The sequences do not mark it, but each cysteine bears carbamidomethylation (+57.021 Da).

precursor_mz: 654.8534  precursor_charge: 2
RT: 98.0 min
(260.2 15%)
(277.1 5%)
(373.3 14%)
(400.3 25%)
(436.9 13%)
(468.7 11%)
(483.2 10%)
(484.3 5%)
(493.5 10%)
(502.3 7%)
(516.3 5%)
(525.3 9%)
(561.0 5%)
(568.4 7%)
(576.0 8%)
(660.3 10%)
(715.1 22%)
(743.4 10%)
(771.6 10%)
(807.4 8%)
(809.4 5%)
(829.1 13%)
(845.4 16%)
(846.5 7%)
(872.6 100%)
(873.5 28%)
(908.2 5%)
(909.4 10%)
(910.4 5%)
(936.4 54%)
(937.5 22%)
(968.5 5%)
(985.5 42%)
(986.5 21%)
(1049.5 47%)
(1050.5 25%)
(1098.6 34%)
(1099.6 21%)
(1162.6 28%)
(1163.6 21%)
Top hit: RQDM[Oxidation]IFEILK
Probability: 99%
PTMs: oxidation on M4 | Share of listed intensity explained: 43% | Cleavages seen: 6 of 9 | Protein's organism: Bdellovibrio bacteriovorus
Matched peaks: 260.2 = y2 +LK; 373.3 = y3 +I; 502.3 = y4 +E; 909.4 = y7 +M[Oxidation]IF; 400.3 = b3 +RQD; 660.3 = b5 +M[Oxidation]I; 807.4 = b6 +F; 936.4 = b7 +E; 1049.5 = b8 +I; 525.3 = b8^2; 1162.6 = b9 +L; 516.3 = b8-18^2; 910.4 = y7 M+1; 937.5 = b7 M+1; 1050.5 = b8 M+1; 1163.6 = b9 M+1

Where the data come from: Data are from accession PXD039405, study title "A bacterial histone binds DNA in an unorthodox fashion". Sample details: organism: Bdellovibrio bacteriovorus; material: cells; extract: sucrose gradient top fraction (soluble cytosolic proteins); method: LTQ Orbitrap Velos, CID, 120 min stepped gradient. The peptides come from proteins digested with trypsin. Fragmented using CID. MS2 resolution: low (0.5 m/z tolerance).